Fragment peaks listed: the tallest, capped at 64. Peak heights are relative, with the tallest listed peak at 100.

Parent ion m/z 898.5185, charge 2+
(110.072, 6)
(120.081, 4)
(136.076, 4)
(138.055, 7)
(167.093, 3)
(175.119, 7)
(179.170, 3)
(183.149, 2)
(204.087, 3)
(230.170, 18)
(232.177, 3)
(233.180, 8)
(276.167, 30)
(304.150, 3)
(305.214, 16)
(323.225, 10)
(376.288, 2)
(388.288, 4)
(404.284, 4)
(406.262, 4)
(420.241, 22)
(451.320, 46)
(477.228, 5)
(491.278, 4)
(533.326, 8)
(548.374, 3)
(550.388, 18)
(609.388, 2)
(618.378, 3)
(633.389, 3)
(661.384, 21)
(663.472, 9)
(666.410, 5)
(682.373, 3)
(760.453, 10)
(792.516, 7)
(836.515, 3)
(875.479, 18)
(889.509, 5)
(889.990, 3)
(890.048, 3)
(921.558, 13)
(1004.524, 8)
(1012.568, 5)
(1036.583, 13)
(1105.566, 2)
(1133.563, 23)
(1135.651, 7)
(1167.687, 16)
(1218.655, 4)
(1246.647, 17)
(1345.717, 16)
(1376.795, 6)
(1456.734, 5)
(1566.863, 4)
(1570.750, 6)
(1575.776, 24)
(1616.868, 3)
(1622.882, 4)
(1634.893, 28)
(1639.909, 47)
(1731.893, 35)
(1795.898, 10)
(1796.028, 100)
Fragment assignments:
451.320 → y(1) +K(tmtpro)
550.388 → y(2) +V
663.472 → y(3) +I
792.516 → y(4) +E
921.558 → y(5) +Q(deam)
1036.583 → y(6) +D
1135.651 → y(7) +V
1376.795 → y(9) +LQ
420.241 → b(1) +(tmtpro)-D
533.326 → b(2) +L
661.384 → b(3) +Q
760.453 → b(4) +V
875.479 → b(5) +D
1004.524 → b(6) +Q(deam)
1133.563 → b(7) +E
1246.647 → b(8) +I
1345.717 → b(9) +V
633.389 → a(3)
1105.566 → a(7)
1218.655 → a(8)
889.509 → precursor-18^2
1796.028 → precursor
305.214 → tag ion
Leading candidate: (tmtpro)-DLQVDQ(deam)EIVK(tmtpro) - confident
Mass error: +0.0 ppm; Share of listed intensity explained: 53%; Backbone bonds with an ion: 9 of 9; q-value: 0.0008; Taxon: Python bivittatus

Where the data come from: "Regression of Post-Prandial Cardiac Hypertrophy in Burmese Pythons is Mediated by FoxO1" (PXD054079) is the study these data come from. The biological source of the sample is Python bivittatus. Experimental condition: material: heart ventricle tissue; mixed: pooled feeding timepoints (TMT multiplex). The sample was digested using trypsin. The instrument was Q Exactive HF-X. Processing: isotope clusters collapsed and converted to charge 1; other peaks left as measured.